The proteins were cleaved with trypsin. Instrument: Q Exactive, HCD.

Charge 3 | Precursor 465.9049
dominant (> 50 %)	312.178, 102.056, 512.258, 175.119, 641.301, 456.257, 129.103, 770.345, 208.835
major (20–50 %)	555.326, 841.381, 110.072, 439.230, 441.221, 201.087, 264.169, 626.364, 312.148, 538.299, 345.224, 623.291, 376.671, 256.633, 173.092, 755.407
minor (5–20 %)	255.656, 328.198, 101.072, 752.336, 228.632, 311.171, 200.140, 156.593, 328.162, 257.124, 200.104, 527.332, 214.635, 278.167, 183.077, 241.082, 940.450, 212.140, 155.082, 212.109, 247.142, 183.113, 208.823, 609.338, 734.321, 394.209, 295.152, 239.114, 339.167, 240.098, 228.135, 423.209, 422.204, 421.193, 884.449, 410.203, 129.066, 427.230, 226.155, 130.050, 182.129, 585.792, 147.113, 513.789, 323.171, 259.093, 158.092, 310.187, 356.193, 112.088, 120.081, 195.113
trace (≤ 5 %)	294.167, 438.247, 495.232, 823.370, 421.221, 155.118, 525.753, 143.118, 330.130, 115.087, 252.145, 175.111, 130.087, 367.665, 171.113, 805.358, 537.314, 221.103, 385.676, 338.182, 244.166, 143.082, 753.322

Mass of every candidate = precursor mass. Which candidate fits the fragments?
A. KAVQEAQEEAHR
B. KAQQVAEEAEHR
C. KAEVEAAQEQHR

B fits best. The b and y ion matches total 9 for A, 21 for B and 4 for C.

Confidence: 99%
Peak assignments: 175.119 -> y1+, 312.178 -> y2+, 156.593 -> y2++, 441.221 -> y3+, 512.258 -> y4+, 256.633 -> y4++, 641.301 -> y5+, 770.345 -> y6+, 385.676 -> y6++, 841.381 -> y7+, 421.193 -> y7++, 940.450 -> y8+, 200.140 -> b2+, 328.198 -> b3+, 456.257 -> b4+, 228.632 -> b4++, 555.326 -> b5+, 278.167 -> b5++, 626.364 -> b6+, 755.407 -> b7+, 884.449 -> b8+, 158.092 -> y1-NH3+, 294.167 -> y2-H2O+, 295.152 -> y2-NH3+, 423.209 -> y3-H2O+, 212.109 -> y3-H2O++, 495.232 -> y4-NH3+, 623.291 -> y5-H2O+, 312.148 -> y5-H2O++, 752.336 -> y6-H2O+, 753.322 -> y6-NH3+, 376.671 -> y6-H2O++, 823.370 -> y7-H2O+, 525.753 -> y9-H2O++, 182.129 -> b2-H2O+, 183.113 -> b2-NH3+, 310.187 -> b3-H2O+, 311.171 -> b3-NH3+, 438.247 -> b4-H2O+, 439.230 -> b4-NH3+, 537.314 -> b5-H2O+, 538.299 -> b5-NH3+, 609.338 -> b6-NH3+, 527.332 -> a5+, 143.118 -> internal VA-CO, 171.113 -> internal VA, 173.092 -> internal AE-CO, 183.077 -> internal AE-H2O, 200.104 -> internal AQ, 201.087 -> internal AE, 228.135 -> internal QV, 241.082 -> internal EE-H2O, 257.124 -> internal QQ, 259.093 -> internal EE, 328.162 -> internal AQQ, 330.130 -> internal AEE, 356.193 -> internal QQV, 427.230 -> internal AQQV, 101.072 -> imm. Q, 102.056 -> imm. E, 110.072 -> imm. H, 112.088 -> imm. R-NH3